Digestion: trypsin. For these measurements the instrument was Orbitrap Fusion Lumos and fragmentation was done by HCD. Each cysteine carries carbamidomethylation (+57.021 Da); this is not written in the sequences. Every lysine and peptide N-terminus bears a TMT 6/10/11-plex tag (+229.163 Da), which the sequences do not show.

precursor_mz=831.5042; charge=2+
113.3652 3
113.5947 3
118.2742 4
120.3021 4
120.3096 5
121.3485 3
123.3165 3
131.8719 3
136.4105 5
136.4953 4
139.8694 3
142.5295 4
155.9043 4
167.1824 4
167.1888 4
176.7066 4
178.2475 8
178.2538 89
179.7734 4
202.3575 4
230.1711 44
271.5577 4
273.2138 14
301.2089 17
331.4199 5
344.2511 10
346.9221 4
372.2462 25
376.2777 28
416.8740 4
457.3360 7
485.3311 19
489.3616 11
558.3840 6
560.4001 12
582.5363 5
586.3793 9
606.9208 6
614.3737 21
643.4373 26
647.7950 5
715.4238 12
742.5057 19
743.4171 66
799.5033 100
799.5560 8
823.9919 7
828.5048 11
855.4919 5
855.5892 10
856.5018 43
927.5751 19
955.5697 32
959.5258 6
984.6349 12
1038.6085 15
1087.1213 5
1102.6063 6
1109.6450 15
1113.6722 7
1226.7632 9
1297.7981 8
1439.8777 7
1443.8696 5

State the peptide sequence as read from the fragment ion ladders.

In neutral form, the 2+ precursor at m/z 831.5042 has a mass of 1660.994 Da.

y ladder, read from the C-terminal end, beginning with water plus a proton (19.018):
y1 376.2777: +357.2599 = K(+229.16)
y2 489.3616: +113.0839 = L/I
y3 560.4001: +71.0385 = A
Gap from the last y ion to MH+: 1101.60 = a gap of unknown composition

b ladder as read from the N-terminus, with a proton (1.007) as the base:
b1 301.2089: +300.2016 = A with the terminal +229.16
b2 372.2462: +71.0373 = A
b3 485.3311: +113.0849 = L/I
b4 614.3737: +129.0426 = E
b5 743.4171: +129.0434 = E
b6 856.5018: +113.0847 = L/I
b7 955.5697: +99.0679 = V
b8 1102.6063: +147.0366 = M(+15.99)
Beyond the last b ion, up to the whole peptide (MH+, less water): 541.38 = a gap of unknown composition

Match: AALEEIVM(+15.99)ALK, calculated mass 1660.984 Da. The ladders do not distinguish L from I.

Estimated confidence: 99%
Peak annotations: y1 +K = 376.2777, y2 +L = 489.3616, y3 +A = 560.4001, b1 +A = 301.2089, b2 +A = 372.2462, b3 +L = 485.3311, b4 +E = 614.3737, b5 +E = 743.4171, b6 +I = 856.5018, b7 +V = 955.5697, b8 +M(+15.99) = 1102.6063, y4-CH4SO = 643.4373, y5-CH4SO = 742.5057, y6-CH4SO = 855.5892, y7-CH4SO = 984.6349, y8-CH4SO = 1113.6722, y9-CH4SO = 1226.7632, y10-CH4SO = 1297.7981, b8-CH4SO = 1038.6085, b9-CH4SO = 1109.6450, a1 = 273.2138, a2 = 344.2511, a3 = 457.3360, a4 = 586.3793, a5 = 715.4238, a6 = 828.5048, a7 = 927.5751, p-CH4SO 2+ = 799.5033, tag ion = 230.1711